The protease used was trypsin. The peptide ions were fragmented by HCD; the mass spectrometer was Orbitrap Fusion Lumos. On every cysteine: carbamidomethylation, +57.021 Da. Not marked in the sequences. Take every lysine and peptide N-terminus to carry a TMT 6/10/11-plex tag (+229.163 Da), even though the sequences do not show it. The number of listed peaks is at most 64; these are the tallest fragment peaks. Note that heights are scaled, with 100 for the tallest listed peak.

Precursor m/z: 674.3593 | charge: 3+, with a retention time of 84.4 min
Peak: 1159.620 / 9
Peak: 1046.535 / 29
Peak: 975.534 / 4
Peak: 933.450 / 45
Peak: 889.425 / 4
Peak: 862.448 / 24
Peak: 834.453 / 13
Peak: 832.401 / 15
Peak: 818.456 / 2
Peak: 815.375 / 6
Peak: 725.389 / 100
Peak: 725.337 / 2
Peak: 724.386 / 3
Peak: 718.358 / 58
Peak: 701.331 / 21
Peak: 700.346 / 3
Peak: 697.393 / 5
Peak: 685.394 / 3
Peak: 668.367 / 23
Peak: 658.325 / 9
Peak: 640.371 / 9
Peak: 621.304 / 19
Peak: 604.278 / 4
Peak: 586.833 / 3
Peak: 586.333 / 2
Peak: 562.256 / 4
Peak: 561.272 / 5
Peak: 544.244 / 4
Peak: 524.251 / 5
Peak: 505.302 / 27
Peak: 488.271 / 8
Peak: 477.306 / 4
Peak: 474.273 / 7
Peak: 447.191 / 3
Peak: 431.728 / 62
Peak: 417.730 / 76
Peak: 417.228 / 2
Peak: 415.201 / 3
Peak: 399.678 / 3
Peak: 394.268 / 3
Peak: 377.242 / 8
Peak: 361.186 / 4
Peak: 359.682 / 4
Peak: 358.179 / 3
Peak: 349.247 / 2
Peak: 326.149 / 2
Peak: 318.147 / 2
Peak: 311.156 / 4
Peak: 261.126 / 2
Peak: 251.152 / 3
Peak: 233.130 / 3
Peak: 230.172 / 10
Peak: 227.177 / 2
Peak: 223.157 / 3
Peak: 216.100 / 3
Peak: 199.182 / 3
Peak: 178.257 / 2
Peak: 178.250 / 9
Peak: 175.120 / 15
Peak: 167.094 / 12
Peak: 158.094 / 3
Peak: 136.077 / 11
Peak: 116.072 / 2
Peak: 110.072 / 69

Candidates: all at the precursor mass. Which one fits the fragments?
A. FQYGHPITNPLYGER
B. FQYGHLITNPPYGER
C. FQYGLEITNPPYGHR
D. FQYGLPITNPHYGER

B, FQYGHLITNPPYGER. Matched b and y ions stand at 10 for A, 19 for B, 5 for C and 7 for D.

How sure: very strong
Identified fragments: imm H at 110.072, imm Y at 136.077, y1-NH3 at 158.094, y1 at 175.120, internal LI-CO at 199.182, internal TN at 216.100, internal HL-CO at 223.157, internal LI at 227.177, intact tag at 230.172, internal PY-CO at 233.130, internal HL at 251.152, internal PY at 261.126, y5²⁺ at 311.156, internal PYG at 318.147, a1 at 349.247, internal PPY at 358.179, y6²⁺ at 359.682, y3 at 361.186, b1 at 377.242, internal PPYG at 415.201, b5²⁺ at 431.728, internal PYGE at 447.191, a2 at 477.306, b6²⁺ at 488.271, b2 at 505.302, y4 at 524.251, internal PPYGE at 544.244, b8-H2O²⁺ at 586.333, b8-H2O²⁺ M+1 at 586.833, y5-NH3 at 604.278, y5 at 621.304, a3 at 640.371, b3 at 668.367, a4 at 697.393, y6-H2O at 700.346, y6-NH3 at 701.331, y6 at 718.358, b4 at 725.389, y7-NH3 at 815.375, y7 at 832.401, a5 at 834.453, b5 at 862.448, y8 at 933.450, b6 at 975.534, y9 at 1046.535, y10 at 1159.620